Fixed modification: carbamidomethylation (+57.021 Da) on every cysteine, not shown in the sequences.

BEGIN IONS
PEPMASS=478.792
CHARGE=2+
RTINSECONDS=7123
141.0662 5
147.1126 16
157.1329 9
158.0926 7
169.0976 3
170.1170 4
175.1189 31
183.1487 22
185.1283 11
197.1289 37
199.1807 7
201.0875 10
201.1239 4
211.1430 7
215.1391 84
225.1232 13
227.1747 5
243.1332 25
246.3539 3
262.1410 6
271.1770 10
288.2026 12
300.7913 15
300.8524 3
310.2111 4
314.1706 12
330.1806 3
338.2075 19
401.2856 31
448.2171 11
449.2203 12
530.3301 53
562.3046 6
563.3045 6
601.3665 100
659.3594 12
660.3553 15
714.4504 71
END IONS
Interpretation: ELLAELLR (0.99)
PTMs: none; Molecular formula: C43H77N11O13; Bond coverage: 6 of 7; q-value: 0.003; From protein: FAST kinase domain-containing protein 4 (Tbrg4, Q5M9G9); Location: 200-207; Species: Rattus norvegicus; Residues the ladder does not order: E1-L2
Fragment assignments: 601.3665: y5, 215.1391: a2, 714.4504: y6, 530.3301: y4, 175.1189: y1, 401.2856: y3, 243.1332: b2, 338.2075: b3-H2O, 225.1232: b2-H2O, 288.2026: y2, 314.1706: internal-LAE, 185.1283: internal-LA, 271.1770: y2-NH3, 201.0875: internal-AE, 157.1329: internal-LA-CO, 199.1807: internal-LL-CO, 158.0926: y1-NH3, 227.1747: internal-LL

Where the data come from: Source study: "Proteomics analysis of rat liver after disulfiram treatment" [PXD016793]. Species sampled: Rattus norvegicus. The sample: strain: Sprague-Dawley; material: liver; treatment: disulfiram; dose: 100 mg/kg body weight; medium: standard diet; time: 12 weeks. Enzymatic digestion was performed using trypsin. Tandem mass spectra were obtained on Q Exactive by means of HCD fragmentation.